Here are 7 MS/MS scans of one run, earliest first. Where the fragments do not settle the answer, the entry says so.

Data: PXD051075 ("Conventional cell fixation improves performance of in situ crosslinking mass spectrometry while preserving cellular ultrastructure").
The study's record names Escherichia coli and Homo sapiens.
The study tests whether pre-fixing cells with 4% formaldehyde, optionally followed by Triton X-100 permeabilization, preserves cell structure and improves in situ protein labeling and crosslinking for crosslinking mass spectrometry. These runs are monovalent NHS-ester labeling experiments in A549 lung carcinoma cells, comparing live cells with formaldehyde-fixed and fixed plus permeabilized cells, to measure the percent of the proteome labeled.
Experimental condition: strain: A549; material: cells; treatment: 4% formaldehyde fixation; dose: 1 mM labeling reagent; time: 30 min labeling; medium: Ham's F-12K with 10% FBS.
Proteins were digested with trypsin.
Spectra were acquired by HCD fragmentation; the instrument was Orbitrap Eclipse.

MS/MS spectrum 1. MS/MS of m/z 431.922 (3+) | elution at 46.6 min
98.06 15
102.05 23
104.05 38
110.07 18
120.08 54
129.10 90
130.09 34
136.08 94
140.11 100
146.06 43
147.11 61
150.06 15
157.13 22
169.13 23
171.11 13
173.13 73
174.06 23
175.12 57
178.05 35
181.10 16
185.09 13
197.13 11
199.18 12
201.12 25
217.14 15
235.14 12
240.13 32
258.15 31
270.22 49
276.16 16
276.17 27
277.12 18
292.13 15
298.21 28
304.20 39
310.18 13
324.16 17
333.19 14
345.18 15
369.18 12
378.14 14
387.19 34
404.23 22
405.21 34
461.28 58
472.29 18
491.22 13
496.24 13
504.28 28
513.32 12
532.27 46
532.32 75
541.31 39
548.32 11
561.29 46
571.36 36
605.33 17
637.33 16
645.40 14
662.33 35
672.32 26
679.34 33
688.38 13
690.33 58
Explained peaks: 147.11 is y1, 532.32 is y5, 645.40 is y6, 298.21 is b2, 461.28 is b3, 129.10 is y1-H2O, 130.09 is y1-NH3, 157.13 is a1, 270.22 is a2, 136.08 is imm Y
Leading candidate: K(prop)IYSTLAGTRK, good

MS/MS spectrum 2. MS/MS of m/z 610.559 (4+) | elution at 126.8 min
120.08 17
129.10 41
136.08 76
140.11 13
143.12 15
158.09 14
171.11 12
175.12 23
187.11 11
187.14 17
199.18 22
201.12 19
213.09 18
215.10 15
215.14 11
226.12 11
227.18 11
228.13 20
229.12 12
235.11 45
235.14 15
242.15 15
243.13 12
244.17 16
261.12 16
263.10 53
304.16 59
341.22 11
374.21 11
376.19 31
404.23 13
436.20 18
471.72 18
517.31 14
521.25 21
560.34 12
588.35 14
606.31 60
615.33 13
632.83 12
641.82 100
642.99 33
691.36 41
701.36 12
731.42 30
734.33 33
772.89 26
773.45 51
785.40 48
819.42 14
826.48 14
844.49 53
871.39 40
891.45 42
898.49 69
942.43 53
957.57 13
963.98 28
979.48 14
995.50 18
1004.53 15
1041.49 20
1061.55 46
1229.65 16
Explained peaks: 244.17 is y2, 632.83 is y10++, 701.36 is y11++, 963.98 is y16++, 642.99 is y16+++, 215.10 is b2, 129.10 is y1-H2O, 187.11 is a2, 606.31 is p-NH3++++
Leading candidate: VDINAPDVDVHGPDWHLK(prop)MPK, speculative

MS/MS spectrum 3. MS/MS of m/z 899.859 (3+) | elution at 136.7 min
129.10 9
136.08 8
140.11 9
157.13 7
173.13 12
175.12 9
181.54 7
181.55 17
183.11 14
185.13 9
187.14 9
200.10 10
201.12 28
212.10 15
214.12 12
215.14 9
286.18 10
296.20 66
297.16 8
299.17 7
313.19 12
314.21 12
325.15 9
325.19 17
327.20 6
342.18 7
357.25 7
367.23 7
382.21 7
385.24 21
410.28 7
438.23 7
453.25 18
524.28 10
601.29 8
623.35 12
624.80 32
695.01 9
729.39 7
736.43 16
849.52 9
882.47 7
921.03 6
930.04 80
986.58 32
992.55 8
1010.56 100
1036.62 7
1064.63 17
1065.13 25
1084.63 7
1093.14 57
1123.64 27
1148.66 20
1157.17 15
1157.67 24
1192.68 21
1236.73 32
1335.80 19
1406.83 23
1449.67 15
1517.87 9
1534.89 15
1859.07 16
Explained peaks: 601.29 is y5, 729.39 is y6, 1010.56 is y8, 1123.64 is y9, 1236.73 is y10, 1335.80 is y11, 1406.83 is y12, 1534.89 is y13, 1859.07 is y16, 930.04 is y16++, 986.58 is y17++, 1064.63 is y19++, 1093.14 is y20++, 1157.17 is y21++, 1192.68 is y22++, 201.12 is b2, 314.21 is b3, 385.24 is b4, 129.10 is y1-H2O, 992.55 is y8-H2O, 1517.87 is y13-NH3, 921.03 is y16-H2O++, 1084.63 is y20-NH3++, 1148.66 is y21-NH3++, 183.11 is b2-H2O, 296.20 is b3-H2O, 367.23 is b4-H2O, 173.13 is a2, 357.25 is a4, 157.13 is internal IA-CO, 185.13 is internal IA, 187.14 is internal TI-CO, 200.10 is internal AQ, 212.10 is internal PN, 214.12 is internal GGV, 215.14 is internal TI, 286.18 is internal TIA, 299.17 is internal QAV, 313.19 is internal IAQ, 325.19 is internal LPN, 327.20 is internal GGVL, 342.18 is internal QGGV, 410.28 is internal PK(prop)K, 453.25 is internal PNIQ, 524.28 is internal PNIQA, 623.35 is internal PNIQAV, 1065.13 is y19++ isotope, 1157.67 is y21++ isotope
Leading candidate: VTIAQGGVLPNIQAVLLPK(prop)KTESHK, fair; or VTIAQGGVLPNIQAVLLPKK(prop)TESHK, speculative

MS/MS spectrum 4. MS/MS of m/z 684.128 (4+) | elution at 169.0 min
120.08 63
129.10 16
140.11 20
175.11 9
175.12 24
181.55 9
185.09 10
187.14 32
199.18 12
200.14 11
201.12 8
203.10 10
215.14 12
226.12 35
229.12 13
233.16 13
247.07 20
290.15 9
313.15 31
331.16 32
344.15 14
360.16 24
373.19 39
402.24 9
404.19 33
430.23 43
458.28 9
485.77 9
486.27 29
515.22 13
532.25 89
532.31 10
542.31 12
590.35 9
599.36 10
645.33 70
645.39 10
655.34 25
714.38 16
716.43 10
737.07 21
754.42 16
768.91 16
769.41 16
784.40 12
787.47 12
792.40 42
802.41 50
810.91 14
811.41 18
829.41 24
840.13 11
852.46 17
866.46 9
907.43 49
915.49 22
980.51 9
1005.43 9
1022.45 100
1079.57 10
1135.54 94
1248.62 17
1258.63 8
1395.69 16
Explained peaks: 590.35 is y5, 866.46 is y7, 980.51 is y8, 1079.57 is y9, 754.42 is y19+++, 247.07 is b2, 360.16 is b3, 129.10 is y1-H2O, 120.08 is imm F
Leading candidate: MDLLPLHMGLHK(prop)LVVNFESDKLK, speculative

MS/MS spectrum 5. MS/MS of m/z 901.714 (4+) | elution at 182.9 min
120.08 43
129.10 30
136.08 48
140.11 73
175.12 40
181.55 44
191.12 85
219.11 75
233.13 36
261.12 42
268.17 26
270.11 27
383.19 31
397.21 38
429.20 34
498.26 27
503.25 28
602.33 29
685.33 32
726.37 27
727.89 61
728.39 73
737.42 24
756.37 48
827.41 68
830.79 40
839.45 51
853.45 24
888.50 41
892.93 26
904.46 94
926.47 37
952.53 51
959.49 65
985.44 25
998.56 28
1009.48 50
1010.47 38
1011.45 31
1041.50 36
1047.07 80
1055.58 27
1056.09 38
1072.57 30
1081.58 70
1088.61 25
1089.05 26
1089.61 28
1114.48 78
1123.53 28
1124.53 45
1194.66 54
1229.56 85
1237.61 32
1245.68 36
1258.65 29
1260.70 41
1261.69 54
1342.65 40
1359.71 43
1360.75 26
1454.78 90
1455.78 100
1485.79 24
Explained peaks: 175.12 is y1, 1047.07 is y18++, 685.33 is b6, 429.20 is b8++, 985.44 is b9, 1114.48 is b10, 120.08 is imm F
Leading candidate: ITFHGEGDQEPGLEPGDIIIVLDQK(prop)DHAVFTR as its M+1 isotope, tentative

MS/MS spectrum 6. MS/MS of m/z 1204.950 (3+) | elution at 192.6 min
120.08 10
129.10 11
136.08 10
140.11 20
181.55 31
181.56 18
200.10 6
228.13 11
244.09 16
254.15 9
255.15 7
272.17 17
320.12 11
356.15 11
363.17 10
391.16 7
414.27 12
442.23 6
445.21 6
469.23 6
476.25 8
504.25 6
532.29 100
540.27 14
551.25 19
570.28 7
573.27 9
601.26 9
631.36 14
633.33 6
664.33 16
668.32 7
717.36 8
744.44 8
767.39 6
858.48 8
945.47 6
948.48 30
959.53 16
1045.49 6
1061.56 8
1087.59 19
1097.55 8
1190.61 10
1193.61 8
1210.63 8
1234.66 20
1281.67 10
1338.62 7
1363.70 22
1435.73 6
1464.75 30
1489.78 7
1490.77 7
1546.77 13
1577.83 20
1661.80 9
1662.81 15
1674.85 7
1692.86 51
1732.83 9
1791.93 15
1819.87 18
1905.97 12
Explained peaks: 551.25 is y5, 664.33 is y6, 948.48 is y9, 1061.56 is y10, 1190.61 is y11, 1490.77 is y13, 1661.80 is y15, 1732.83 is y16, 1819.87 is y17, 1097.55 is b10, 1210.63 is b11, 1281.67 is b12, 129.10 is y1-H2O, 476.25 is b9-NH3++, 540.27 is b10-H2O++, 1193.61 is b11-NH3, 356.15 is internal PEE, 442.23 is internal EIAQ, 469.23 is internal PEEI, 668.32 is internal PEEIAQ, 1662.81 is y15 isotope
Leading candidate: QSKPVTTPEEIAQVATISANGDK(cam)EIGNIISDAMK, speculative

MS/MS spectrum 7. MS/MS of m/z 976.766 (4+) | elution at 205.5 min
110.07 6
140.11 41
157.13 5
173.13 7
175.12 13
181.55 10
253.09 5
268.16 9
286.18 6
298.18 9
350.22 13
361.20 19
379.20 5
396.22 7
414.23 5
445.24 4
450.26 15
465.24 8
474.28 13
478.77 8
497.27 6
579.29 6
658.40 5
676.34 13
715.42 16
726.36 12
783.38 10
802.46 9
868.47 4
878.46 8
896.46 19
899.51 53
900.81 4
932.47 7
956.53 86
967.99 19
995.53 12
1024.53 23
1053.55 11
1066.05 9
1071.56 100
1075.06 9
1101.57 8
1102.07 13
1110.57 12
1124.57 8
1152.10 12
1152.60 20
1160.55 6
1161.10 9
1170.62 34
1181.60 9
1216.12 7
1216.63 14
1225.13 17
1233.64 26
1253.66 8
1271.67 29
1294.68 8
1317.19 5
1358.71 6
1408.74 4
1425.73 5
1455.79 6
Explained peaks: 175.12 is y1, 361.20 is y2, 474.28 is y3, 658.40 is y4, 715.42 is y5, 802.46 is y6, 899.51 is y7, 450.26 is y7++, 956.53 is y8, 478.77 is y8++, 1071.56 is y9, 1170.62 is y10, 1271.67 is y11, 1455.79 is y12, 350.22 is b3, 465.24 is b4, 579.29 is b5, 726.36 is b6, 783.38 is b7, 896.46 is b8, 995.53 is b9, 1124.57 is b10, 1181.60 is b11, 1294.68 is b12, 1425.73 is b13, 932.47 is b17++, 967.99 is b18++, 1024.53 is b19++, 1075.06 is b20++, 1110.57 is b21++, 1161.10 is b22++, 1225.13 is b23++, 1317.19 is b24++, 1053.55 is y9-H2O, 1253.66 is y11-H2O, 1066.05 is b20-H2O++, 1101.57 is b21-H2O++, 1102.07 is b21-NH3++, 1152.10 is b22-H2O++, 1216.12 is b23-H2O++, 1216.63 is b23-NH3++, 1358.71 is b25-H2O++, 1408.74 is b26-NH3++, 868.47 is a8, 253.09 is internal HD, 268.16 is internal K(prop)T-H2O, 286.18 is internal K(prop)T, 396.22 is internal TQK(prop)-H2O, 414.23 is internal TQK(prop), 110.07 is imm H, 1152.60 is b22-H2O++ isotope
Leading candidate: VIHDNFGIVEGLMTTVHAITATQK(prop)TVDGPSGK(prop)LWR, good
From protein: Glyceraldehyde-3-phosphate dehydrogenase (GAPDH, P04406)
Residues: 163-197
Organism: Homo sapiens